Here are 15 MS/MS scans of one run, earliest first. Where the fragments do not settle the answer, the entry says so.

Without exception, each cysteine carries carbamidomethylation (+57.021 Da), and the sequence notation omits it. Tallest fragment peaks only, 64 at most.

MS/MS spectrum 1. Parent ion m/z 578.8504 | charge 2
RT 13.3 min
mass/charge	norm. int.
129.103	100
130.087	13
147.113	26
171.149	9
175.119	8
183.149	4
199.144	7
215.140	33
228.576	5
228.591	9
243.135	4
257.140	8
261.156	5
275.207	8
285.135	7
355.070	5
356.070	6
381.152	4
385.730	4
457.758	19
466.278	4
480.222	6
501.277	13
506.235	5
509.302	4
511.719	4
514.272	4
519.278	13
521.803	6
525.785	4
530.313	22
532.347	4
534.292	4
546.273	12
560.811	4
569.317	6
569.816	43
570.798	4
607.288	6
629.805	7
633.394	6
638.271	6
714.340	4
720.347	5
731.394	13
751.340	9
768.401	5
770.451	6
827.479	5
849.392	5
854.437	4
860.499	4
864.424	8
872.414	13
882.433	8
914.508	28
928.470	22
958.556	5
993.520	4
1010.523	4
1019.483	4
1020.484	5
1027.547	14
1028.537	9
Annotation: none made
Leading candidate: unknown

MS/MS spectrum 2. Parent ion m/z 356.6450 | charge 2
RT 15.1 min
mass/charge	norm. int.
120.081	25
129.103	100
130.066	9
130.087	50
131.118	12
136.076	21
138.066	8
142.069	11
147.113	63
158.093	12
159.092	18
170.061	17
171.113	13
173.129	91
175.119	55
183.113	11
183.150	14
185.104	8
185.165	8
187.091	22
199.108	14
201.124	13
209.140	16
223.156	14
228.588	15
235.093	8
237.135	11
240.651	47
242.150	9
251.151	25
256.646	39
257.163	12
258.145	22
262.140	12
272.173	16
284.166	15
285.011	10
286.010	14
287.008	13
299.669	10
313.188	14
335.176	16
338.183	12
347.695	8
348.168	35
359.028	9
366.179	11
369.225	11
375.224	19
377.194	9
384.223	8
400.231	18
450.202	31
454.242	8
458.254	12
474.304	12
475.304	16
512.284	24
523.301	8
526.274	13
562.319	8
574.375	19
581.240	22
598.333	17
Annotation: none made
Leading candidate: unidentified

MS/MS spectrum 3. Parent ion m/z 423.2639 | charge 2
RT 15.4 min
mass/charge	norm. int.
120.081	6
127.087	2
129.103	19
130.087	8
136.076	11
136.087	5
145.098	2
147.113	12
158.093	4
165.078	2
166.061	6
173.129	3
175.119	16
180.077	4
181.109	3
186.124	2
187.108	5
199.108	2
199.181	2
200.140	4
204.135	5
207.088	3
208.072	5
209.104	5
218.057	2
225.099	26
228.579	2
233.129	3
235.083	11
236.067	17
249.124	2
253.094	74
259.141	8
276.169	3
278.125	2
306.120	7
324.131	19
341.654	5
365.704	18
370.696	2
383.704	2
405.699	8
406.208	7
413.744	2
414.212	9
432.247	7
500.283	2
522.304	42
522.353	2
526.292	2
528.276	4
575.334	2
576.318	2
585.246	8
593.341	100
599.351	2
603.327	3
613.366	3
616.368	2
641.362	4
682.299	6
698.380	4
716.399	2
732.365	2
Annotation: none made
Leading candidate: no reliable match

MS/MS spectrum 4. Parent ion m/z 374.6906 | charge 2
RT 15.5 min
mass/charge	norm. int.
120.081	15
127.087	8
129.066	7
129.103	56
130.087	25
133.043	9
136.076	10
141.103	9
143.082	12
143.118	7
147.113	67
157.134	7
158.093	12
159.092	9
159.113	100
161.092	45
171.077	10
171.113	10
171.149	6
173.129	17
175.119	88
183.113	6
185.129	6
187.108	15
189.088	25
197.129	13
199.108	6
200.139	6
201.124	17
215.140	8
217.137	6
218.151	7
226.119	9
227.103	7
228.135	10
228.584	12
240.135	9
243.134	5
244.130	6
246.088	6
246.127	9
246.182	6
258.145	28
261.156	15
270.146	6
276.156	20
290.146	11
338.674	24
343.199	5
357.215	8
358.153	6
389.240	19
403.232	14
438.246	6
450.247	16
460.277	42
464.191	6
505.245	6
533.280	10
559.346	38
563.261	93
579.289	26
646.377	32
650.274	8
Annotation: none made
Leading candidate: no confident match

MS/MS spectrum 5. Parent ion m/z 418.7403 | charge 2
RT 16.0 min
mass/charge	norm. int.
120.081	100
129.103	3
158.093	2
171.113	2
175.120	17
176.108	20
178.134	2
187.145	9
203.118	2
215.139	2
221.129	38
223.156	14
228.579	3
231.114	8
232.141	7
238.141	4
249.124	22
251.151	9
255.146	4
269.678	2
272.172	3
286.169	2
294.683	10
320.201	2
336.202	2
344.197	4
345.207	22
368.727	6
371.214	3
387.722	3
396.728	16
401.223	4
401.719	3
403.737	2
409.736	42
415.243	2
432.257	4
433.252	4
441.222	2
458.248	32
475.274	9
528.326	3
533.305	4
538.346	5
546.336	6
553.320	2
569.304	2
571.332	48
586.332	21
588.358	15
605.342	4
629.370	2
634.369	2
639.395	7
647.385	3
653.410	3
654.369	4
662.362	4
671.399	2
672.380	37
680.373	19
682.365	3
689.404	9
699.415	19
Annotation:
175.120: y1+
272.172: y2+
586.332: y5+
699.415: y6+
251.151: b2+
662.362: b6+
158.093: y1-NH3+
255.146: y2-NH3+
569.304: y5-NH3+
223.156: a2+
634.369: a6+
409.736: parent-H2O++
Leading candidate: HLNSLPR
Probability correct: 20%
Other candidates: HLPQSVR 10%; something unlisted 70%

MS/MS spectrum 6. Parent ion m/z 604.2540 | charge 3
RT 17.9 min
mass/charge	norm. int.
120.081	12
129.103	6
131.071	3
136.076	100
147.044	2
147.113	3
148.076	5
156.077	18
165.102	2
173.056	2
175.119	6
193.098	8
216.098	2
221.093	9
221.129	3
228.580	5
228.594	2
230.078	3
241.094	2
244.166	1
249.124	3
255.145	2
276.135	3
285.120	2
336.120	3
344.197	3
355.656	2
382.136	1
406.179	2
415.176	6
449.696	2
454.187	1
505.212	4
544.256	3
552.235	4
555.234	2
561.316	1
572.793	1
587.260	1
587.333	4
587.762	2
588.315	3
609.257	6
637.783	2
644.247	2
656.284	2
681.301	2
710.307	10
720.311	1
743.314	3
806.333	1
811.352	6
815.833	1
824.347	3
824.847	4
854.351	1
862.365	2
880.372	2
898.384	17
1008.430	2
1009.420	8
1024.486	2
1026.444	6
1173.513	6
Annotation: none made
Leading candidate: unassigned

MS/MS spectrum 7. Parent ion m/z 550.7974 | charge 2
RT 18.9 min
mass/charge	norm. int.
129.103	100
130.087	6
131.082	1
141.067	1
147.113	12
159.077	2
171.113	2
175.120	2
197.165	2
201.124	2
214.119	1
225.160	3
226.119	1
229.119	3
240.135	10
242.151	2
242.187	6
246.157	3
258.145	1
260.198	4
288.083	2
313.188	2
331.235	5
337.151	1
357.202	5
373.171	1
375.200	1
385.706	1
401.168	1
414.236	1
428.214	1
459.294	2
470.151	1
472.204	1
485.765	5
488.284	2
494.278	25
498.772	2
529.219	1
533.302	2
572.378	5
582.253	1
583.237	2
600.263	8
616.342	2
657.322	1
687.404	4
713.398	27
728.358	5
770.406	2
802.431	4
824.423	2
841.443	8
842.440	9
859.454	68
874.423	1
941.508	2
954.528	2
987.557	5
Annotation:
175.120: y1+
246.157: y2+
375.200: y3+
488.284: y4+
616.342: y5+
713.398: y6+
357.202: y6++
842.440: y7+
941.508: y8+
159.077: b2+
258.145: b3+
824.423: y7-H2O+
141.067: b2-H2O+
240.135: b3-H2O+
131.082: a2+
Leading candidate: GTVEPQLEAR as its M+1 isotope
Probability correct: 90%
Chemical formula: C46H78N14O17
Cleavages seen: 8 of 9
Stretches of unproven order: G1-T2

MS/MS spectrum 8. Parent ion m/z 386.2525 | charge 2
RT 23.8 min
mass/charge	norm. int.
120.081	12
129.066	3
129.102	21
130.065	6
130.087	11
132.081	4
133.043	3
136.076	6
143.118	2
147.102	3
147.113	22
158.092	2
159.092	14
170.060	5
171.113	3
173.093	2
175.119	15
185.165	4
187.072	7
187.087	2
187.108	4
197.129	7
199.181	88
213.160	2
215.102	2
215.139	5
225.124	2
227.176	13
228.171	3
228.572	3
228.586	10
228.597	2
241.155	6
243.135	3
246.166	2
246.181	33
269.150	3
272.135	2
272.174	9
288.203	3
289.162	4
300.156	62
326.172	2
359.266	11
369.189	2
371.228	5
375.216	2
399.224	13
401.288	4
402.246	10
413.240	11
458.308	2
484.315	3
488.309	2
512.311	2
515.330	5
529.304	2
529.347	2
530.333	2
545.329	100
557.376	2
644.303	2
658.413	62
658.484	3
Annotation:
147.113: y1+
246.181: y2+
359.266: y3+
488.309: y4+
545.329: y5+
658.413: y6+
227.176: b2+
413.240: b4+
129.102: y1-H2O+
130.087: y1-NH3+
228.171: y2-H2O+
199.181: a2+
143.118: internal-LG-CO
171.113: internal-LG
185.165: internal-IV-CO
187.072: internal-GE
213.160: internal-IV
215.139: internal-EI-CO
225.124: internal-EI-H2O
243.135: internal-EI
300.156: internal-LGE
399.224: internal-GEIV
Leading candidate: LLGEIVK
Probability correct: 95%
Chemical formula: C36H66N8O10
Cleavages seen: 6 of 6
Stretches of unproven order: none

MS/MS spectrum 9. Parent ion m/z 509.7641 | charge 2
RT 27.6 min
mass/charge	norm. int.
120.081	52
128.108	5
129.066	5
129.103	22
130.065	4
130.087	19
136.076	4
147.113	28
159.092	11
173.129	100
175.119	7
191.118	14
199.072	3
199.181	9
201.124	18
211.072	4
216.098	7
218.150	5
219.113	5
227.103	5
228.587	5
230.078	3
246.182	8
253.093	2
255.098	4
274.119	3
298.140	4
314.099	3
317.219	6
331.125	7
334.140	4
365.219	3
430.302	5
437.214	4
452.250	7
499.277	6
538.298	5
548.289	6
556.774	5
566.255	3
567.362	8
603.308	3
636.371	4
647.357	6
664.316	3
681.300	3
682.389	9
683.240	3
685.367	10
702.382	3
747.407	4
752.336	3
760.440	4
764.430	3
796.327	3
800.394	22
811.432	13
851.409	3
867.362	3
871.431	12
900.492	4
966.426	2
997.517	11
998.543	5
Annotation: none made
Leading candidate: no confident match
A peptide near this m/z would explain some peaks: SLTNDWEDHLAVK (3+, m/z 509.92): y1+ 147.113, b2+ 201.124, y2+ 246.182, y3+ 317.219, y4+ 430.302, y5+ 567.362, y6+ 682.389, y7+ 811.432, y8+ 997.517

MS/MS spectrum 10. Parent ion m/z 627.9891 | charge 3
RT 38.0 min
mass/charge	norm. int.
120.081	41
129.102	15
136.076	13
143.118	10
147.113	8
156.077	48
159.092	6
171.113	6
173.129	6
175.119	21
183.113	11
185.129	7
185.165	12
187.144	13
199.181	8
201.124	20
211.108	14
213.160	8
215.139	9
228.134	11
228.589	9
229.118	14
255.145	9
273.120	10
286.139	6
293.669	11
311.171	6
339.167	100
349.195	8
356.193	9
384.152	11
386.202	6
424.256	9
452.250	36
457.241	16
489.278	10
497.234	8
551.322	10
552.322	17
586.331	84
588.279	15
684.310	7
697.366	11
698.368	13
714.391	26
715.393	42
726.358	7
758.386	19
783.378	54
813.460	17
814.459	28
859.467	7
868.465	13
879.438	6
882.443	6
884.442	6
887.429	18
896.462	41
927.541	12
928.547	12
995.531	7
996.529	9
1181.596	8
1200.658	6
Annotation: none made
Leading candidate: no peptide assigned

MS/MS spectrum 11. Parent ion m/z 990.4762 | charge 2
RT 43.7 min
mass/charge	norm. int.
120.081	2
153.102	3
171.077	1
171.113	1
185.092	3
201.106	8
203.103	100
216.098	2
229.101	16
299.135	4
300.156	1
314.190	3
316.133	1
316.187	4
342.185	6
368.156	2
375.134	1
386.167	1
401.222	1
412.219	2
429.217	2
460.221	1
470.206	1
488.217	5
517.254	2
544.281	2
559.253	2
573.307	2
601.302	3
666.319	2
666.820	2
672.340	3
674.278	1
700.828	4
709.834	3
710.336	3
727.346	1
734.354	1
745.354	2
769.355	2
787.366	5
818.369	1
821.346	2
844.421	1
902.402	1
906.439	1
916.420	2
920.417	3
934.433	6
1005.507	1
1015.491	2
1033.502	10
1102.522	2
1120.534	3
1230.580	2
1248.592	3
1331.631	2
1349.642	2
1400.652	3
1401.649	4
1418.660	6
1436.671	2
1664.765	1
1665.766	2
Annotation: none made
Leading candidate: unassigned

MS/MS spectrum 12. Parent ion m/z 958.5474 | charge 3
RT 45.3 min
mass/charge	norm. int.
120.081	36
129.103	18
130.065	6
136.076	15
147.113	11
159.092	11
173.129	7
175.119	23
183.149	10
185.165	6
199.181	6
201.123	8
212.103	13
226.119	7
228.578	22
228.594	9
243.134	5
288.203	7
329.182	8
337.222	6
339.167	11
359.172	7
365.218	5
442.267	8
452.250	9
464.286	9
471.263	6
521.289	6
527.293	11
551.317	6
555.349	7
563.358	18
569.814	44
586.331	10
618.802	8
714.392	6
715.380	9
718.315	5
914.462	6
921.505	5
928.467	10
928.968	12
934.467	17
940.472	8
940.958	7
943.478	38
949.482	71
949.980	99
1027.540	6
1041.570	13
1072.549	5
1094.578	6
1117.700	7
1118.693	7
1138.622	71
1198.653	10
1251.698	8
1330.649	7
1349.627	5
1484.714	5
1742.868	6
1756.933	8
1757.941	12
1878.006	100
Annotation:
175.119: y1+
288.203: y2+
1041.570: y9+
521.289: y9++
1138.622: y10+
569.814: y10++
1251.698: y11+
1756.933: y15+
329.182: b3+
442.267: b4+
555.349: b5+
1117.700: b11+
359.172: internal-PNF
365.218: internal-LPGP
464.286: internal-PGPIV
563.358: internal-PGPIVV
120.081: Imm-F
1757.941: y15+ M+1
Leading candidate: QSLLLPGPIVVPNFFLPPQQLEASLR
Probability correct: 90%
Chemical formula: C136H217N33O35
Cleavages seen: 9 of 25
Stretches of unproven order: Q1-L3, P6-V11, P12-F15, P18-S24

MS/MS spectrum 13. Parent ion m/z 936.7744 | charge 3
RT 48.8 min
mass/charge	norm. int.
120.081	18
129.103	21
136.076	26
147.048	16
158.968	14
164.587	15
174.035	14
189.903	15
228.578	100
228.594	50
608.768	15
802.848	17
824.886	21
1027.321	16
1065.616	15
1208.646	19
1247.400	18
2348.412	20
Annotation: none made
Leading candidate: no peptide assigned

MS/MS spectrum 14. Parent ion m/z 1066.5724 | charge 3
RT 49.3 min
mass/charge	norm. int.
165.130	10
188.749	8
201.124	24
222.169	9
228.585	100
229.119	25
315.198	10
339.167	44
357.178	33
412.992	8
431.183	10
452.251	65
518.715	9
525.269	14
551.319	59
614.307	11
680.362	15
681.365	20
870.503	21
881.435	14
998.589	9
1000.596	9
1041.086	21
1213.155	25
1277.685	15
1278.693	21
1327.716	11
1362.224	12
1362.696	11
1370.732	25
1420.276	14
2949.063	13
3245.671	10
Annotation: none made
Leading candidate: not identified

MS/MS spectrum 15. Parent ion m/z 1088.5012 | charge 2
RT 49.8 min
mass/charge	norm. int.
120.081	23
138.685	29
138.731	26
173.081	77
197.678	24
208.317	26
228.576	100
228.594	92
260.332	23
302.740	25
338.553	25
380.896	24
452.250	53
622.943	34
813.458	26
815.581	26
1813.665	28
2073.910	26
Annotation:
813.458: y7+
Leading candidate: M[+15.9949]SDSWVPNSASGQDPGGRRR
Probability correct: 35%
Other candidates: something unlisted 65%

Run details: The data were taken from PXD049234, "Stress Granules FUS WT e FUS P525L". Species sampled: Homo sapiens. Sample conditions: material: stress granule immunoprecipitate; genotype: FUS wild type; treatment: anti-GFP pull-down (GFP-G3BP1); stress: sodium arsenite 0.5 mM. The protease used was trypsin. Acquisition: HCD on Orbitrap Exploris 480.